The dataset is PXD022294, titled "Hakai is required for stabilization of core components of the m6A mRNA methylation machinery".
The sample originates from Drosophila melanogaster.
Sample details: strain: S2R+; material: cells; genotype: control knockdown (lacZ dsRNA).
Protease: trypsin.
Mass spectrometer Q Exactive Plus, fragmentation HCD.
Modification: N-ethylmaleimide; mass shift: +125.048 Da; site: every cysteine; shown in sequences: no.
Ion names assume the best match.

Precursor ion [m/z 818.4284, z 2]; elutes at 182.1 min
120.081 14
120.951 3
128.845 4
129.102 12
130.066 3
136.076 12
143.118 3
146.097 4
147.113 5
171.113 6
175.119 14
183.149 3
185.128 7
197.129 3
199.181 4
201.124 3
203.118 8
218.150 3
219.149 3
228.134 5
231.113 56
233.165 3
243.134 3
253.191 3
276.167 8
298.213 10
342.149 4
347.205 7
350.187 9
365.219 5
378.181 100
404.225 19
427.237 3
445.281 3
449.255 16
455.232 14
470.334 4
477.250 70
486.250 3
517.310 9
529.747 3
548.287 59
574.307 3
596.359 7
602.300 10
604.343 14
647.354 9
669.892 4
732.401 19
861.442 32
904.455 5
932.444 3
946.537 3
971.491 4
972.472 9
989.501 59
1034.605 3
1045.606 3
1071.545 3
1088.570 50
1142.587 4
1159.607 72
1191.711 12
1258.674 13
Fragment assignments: 120.081 imm(F); 143.118 int. VA-CO; 146.097 a1; 171.113 int. VA; 175.119 y1; 201.124 int. SL; 203.118 a2; 228.134 int. VQ; 231.113 b2; 276.167 y2; 347.205 y3; 350.187 a3; 378.181 b3; 404.225 y4; 449.255 a4; 477.250 b4; 486.250 y9-H2O²⁺; 517.310 y5; 548.287 b5; 604.343 y6; 647.354 b6; 732.401 y7; 861.442 y8; 904.455 b8; 971.491 y9-H2O; 972.472 y9-NH3; 989.501 y9; 1071.545 y10-NH3; 1088.570 y10; 1142.587 y11-NH3; 1159.607 y11; 1258.674 y12
Putative peptide: [Delta:H(2)C(2)]-FGFVAVQEQSLGATR (confidence 0.90)
PTMs: an acetaldehyde adduct on the N-terminus; Calculated monoisotopic mass: 1634.8417 Da; Explained intensity: 81%; Cleavages seen: 13 of 14